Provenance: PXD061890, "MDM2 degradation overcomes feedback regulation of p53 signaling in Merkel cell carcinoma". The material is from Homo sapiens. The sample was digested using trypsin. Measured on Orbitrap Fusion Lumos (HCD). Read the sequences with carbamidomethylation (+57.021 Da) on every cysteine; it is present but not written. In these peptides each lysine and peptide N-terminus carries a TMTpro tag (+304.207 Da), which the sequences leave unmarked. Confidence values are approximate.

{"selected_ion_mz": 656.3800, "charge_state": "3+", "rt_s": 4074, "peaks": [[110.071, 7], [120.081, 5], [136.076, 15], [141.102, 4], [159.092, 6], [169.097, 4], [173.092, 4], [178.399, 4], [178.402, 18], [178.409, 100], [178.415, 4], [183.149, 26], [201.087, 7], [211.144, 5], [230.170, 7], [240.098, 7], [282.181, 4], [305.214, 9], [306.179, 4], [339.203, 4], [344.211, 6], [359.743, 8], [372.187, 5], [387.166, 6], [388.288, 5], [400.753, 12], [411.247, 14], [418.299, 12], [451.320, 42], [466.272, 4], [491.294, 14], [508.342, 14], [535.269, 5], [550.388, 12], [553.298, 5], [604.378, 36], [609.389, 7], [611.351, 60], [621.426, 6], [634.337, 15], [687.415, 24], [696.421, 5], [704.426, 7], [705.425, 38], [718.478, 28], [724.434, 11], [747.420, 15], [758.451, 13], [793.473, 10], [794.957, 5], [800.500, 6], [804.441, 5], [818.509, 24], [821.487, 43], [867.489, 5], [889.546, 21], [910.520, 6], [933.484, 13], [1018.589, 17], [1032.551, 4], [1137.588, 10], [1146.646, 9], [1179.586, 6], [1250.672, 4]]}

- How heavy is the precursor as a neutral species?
  Neutral mass = 3 × (m/z − 1.00728) = 1966.118 Da.

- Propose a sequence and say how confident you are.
  WLTLAEQPICK
Reliability: firm

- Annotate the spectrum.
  {"451.320": "y1", "611.351": "y2", "306.179": "y2++", "724.434": "y3", "821.487": "y4", "411.247": "y4++", "491.294": "b1", "604.378": "b2", "705.425": "b3", "818.509": "b4", "889.546": "b5", "1018.589": "b6", "1146.646": "b7", "687.415": "b3-H2O", "800.500": "b4-H2O", "173.092": "AE-CO internal", "183.149": "PI-CO internal", "201.087": "AE internal", "211.144": "PI internal", "339.203": "QPI internal", "159.092": "immonium W", "305.214": "intact tag"}